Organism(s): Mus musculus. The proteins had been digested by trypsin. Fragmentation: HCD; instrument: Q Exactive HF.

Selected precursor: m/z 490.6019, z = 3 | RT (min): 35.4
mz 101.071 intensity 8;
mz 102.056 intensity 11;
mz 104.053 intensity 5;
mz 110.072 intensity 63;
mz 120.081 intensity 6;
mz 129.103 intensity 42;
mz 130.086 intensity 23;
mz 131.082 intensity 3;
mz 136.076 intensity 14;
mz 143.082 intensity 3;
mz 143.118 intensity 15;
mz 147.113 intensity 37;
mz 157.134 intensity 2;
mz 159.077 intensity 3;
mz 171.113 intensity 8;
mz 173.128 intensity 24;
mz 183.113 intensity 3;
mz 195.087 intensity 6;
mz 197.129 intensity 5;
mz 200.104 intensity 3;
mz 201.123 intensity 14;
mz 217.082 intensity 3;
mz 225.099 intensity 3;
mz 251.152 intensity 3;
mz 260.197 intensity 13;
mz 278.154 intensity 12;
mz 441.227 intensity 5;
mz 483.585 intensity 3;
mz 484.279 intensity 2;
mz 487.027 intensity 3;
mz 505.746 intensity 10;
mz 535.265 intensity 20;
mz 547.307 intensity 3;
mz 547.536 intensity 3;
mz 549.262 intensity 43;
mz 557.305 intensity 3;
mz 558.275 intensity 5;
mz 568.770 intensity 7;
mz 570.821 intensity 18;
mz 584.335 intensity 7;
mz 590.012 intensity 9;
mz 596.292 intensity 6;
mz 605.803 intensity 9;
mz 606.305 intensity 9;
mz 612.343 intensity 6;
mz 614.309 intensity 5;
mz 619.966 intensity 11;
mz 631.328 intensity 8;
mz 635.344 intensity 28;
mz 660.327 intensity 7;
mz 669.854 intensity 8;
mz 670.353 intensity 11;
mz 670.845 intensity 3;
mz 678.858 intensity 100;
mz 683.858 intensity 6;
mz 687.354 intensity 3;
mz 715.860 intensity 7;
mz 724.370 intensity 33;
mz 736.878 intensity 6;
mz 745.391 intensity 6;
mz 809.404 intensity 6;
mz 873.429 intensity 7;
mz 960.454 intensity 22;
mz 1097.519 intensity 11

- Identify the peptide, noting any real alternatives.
  ISEIRQMSGAHIK (99%)

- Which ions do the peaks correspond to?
  - 101.071: Imm-Q
- 102.056: Imm-E
- 104.053: Imm-M
- 110.072: Imm-H
- 129.103: y1-H2O
- 130.086: y1-NH3
- 147.113: y1
- 173.128: a2
- 183.113: b2-H2O
- 201.123: b2
- 217.082: internal SE
- 251.152: internal HI
- 260.197: y2
- 570.821: y10^2+
- 605.803: b11^2+
- 606.305: b11^2+ iso1
- 612.343: y6
- 635.344: y11^2+
- 669.854: y12-H2O^2+
- 670.353: y12-H2O^2+ iso1
- 678.858: y12^2+

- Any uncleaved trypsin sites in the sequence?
  1, namely after R5.

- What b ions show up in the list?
  b2 and b11.

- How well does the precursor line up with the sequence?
  The theoretical m/z is 490.6013, which gives an error of +1.2 ppm.